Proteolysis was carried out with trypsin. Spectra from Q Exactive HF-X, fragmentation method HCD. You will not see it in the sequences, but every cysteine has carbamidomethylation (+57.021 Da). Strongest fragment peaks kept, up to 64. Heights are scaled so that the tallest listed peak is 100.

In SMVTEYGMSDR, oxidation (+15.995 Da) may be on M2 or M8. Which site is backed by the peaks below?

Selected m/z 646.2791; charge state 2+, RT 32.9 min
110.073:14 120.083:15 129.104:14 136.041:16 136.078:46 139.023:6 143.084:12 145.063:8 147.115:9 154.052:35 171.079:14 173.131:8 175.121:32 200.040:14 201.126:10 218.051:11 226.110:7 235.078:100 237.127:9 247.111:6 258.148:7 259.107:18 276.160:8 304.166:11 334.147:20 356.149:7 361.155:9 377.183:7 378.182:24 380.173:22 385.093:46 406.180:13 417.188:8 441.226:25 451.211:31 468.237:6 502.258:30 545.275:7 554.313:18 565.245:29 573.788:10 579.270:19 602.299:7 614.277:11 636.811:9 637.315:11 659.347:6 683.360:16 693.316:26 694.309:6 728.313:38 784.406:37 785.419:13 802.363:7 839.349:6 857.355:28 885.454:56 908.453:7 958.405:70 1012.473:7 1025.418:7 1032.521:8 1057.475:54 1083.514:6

The answer is M2, corresponding to SM[Oxidation]VTEYGMSDR. ion(s): b2 at 235.078, y8 at 958.405 and y9 at 1057.475 | fits: M2 | does not fit: M8.

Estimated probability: 99%
Fragment matches: Imm-Y (136.08), b2-CH4SO (171.08), y1 (175.12), b2 (235.08), b3 (334.15), y6-NH3(2+) (356.15), y3 (377.18), b4-H2O (417.19), y5 (565.25), parent-CH4SO(2+) (614.28), y6 (728.31), y7-H2O (839.35), y7 (857.36), y8 (958.41), y9 (1057.48)
Further peaks fit a co-eluting peptide: SGGGFTTEIHER/2 at m/z 645.82, with b2 (145.06), b4 (259.11), y2 (304.17), b5 (406.18), y3 (441.23), y4 (554.31), y5 (683.36), y6 (784.41), y7 (885.45), y8 (1032.52)